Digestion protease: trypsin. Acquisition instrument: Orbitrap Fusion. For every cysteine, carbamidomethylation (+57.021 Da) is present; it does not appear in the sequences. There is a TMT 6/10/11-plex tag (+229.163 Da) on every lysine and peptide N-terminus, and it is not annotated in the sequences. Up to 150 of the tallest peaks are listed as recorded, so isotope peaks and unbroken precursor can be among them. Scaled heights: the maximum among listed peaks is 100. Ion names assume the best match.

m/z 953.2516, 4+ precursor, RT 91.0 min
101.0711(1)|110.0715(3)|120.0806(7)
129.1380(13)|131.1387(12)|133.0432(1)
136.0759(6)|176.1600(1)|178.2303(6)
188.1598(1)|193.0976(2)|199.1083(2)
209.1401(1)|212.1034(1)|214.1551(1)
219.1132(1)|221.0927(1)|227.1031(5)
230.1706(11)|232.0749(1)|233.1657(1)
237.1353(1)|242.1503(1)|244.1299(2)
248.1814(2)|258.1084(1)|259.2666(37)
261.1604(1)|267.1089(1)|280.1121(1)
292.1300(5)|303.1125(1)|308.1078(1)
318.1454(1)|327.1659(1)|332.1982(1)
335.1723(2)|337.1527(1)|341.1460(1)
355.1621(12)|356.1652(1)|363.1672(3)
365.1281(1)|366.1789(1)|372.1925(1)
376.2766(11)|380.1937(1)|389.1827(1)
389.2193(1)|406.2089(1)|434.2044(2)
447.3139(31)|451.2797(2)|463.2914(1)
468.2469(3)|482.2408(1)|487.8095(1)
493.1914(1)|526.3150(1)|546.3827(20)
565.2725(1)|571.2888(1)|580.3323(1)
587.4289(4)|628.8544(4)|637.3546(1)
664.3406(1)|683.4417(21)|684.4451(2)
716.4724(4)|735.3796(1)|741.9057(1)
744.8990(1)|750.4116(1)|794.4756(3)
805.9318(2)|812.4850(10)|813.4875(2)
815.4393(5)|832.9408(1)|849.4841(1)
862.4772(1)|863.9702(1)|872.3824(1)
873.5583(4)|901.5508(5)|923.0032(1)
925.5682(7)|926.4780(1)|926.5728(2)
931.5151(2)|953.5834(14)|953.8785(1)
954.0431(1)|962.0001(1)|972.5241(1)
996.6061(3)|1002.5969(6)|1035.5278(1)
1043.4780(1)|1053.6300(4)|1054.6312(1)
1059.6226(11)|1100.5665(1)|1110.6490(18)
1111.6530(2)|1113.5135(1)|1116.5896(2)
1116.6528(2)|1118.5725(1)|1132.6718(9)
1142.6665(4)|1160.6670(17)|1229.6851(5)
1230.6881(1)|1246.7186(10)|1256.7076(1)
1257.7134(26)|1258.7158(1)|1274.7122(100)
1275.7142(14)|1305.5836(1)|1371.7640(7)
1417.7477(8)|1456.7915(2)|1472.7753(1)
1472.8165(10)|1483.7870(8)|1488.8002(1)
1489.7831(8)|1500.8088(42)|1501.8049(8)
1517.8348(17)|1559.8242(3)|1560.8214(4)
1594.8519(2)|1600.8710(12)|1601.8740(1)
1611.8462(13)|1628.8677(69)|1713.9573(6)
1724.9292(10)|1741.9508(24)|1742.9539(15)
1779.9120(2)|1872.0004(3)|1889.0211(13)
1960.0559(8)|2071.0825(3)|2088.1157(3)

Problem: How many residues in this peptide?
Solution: It contains 30 residues.

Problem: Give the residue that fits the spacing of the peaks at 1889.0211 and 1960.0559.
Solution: The separation is 71.0348, consistent with alanine (A) at residue mass 71.0371.

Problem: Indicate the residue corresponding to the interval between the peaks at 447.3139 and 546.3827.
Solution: The gap equals 99.0688 and corresponds to valine (V), which has a residue mass of 99.0684.

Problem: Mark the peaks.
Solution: 101.0711: immonium Q, 110.0715: immonium H, 120.0806: immonium F, 129.1380: reporter ion, 131.1387: reporter ion, 133.0432: immonium C(cam), 136.0759: immonium Y, 193.0976: internal GY-CO, 199.1083: internal PE-CO, 209.1401: internal HV-CO, 212.1034: internal NP, 214.1551: internal QL-CO, 219.1132: internal FA, 221.0927: internal GY, 227.1031: internal PE, 230.1706: tag ion, 232.0749: internal AC, 233.1657: internal LF-CO, 237.1353: internal HV, 242.1503: internal QL, 258.1084: internal EQ, 261.1604: internal LF, 267.1089: internal EH, 280.1121: internal CF-CO, 292.1300: internal AGY, 303.1125: internal AAC, 308.1078: internal CF, 332.1982: internal LFA, 337.1527: internal PEQ-H2O, 341.1460: internal NPE, 355.1621: internal PEQ, 356.1652: internal PEQ M+1, 363.1672: internal AAGY, 365.1281: internal CFG, 366.1789: internal EHV, 376.2766: y(1), 380.1937: internal LEH, 389.2193: internal QLF, 447.3139: y(2), 451.2797: b(4)²⁺, 463.2914: y(6)²⁺, 468.2469: internal PEQL, 546.3827: y(3), 587.4289: b(1), 628.8544: b(8)-H2O²⁺, 683.4417: y(4), 684.4451: y(4) M+1, 716.4724: b(2), 741.9057: b(10)-H2O²⁺, 744.8990: y(12)²⁺, 794.4756: y(5)-H2O, 805.9318: b(11)-H2O²⁺, 812.4850: y(5), 813.4875: y(5) M+1, 862.4772: b(12)-H2O²⁺, 873.5583: a(4), 901.5508: b(4), 925.5682: y(6), 926.5728: y(6) M+1, 996.6061: y(7), 1002.5969: b(5), 1053.6300: y(8), 1054.6312: y(8) M+1, 1059.6226: b(6), 1110.6490: y(9), 1111.6530: y(9) M+1, 1132.6718: a(7), 1142.6665: b(7)-H2O, 1160.6670: b(7), 1246.7186: a(8), 1256.7076: b(8)-H2O, 1257.7134: y(10), 1258.7158: y(10) M+1, 1274.7122: b(8), 1275.7142: b(8) M+1, 1371.7640: b(9), 1417.7477: y(11), 1472.8165: a(10), 1483.7870: b(10)-NH3, 1500.8088: b(10), 1501.8049: b(10) M+1, 1559.8242: y(13), 1560.8214: y(13) M+1, 1600.8710: a(11), 1601.8740: a(11) M+1, 1611.8462: b(11)-NH3, 1628.8677: b(11), 1713.9573: a(12), 1724.9292: b(12)-NH3, 1741.9508: b(12), 1742.9539: b(12) M+1, 1779.9120: y(15), 1872.0004: b(13)-NH3, 1889.0211: b(13), 1960.0559: b(14), 2071.0825: b(16)-NH3, 2088.1157: b(16)

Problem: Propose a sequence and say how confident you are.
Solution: KEGQTGTNPEQLFAAGYAACFGGALEHVAK (confidence 99%)

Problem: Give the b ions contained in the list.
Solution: b1, b2, b4, b5, b6, b7, b8, b9, b10, b11, b12, b13, b14 and b16.